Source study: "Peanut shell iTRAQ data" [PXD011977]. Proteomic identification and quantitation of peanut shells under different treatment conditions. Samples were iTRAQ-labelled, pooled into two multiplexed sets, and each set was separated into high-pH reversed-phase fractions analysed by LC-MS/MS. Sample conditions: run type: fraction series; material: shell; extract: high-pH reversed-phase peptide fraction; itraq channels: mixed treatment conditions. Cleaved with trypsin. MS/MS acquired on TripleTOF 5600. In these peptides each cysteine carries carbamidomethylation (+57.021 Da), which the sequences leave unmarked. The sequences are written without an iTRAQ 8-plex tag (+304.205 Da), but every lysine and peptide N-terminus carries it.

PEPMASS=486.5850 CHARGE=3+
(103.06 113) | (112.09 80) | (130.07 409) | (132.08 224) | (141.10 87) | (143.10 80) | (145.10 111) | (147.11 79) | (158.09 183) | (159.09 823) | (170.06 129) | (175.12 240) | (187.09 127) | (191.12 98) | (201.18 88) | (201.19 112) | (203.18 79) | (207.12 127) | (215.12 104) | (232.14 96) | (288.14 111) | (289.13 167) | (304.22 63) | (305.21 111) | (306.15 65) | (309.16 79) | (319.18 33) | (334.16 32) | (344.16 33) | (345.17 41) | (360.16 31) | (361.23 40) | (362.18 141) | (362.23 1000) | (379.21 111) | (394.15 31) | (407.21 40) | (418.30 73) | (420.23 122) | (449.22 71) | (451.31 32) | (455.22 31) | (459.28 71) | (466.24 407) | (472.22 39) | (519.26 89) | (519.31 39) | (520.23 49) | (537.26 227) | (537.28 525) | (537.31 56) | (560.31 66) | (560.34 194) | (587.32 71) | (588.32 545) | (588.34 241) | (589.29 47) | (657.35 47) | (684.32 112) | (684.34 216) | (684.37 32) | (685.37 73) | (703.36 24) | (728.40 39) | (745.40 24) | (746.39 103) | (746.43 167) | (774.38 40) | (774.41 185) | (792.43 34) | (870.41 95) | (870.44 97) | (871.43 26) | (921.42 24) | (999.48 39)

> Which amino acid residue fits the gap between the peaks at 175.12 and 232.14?
The peaks are 57.02 apart, matching glycine (G) with residue mass 57.02.

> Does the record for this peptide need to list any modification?
No, none.

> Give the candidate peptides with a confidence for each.
GPEWFASFGR
Confidence: 99%
Close rivals: none in contention

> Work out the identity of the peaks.
ion	m/z
b1+	362.23
immonium W	159.09
b3+	588.32
y5+	537.28
y4+	466.24
y1+	175.12
y6+	684.34
a3+	560.34
b4+	774.41
y1-NH3+	158.09
y3-NH3+	362.18
FAS-H2O internal	288.14
tag ion	305.21
y3+	379.21
y2-NH3+	215.12
y7+	870.44
y2+	232.14
y5-H2O+	519.26
immonium R-NH3	112.09
b2+	459.28
y4-NH3+	449.22
FAS internal	306.15
y5-NH3+	520.23
y8+	999.48
y6-NH3++	334.16
y7+ isotope	871.43

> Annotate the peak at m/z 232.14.
Ion y2+ is the peak at m/z 232.14: the last 2 residues (GR), charge 1+.

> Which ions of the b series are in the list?
b1, b2, b3 and b4.

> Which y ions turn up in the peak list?
y1, y2, y3, y4, y5, y6, y7 and y8.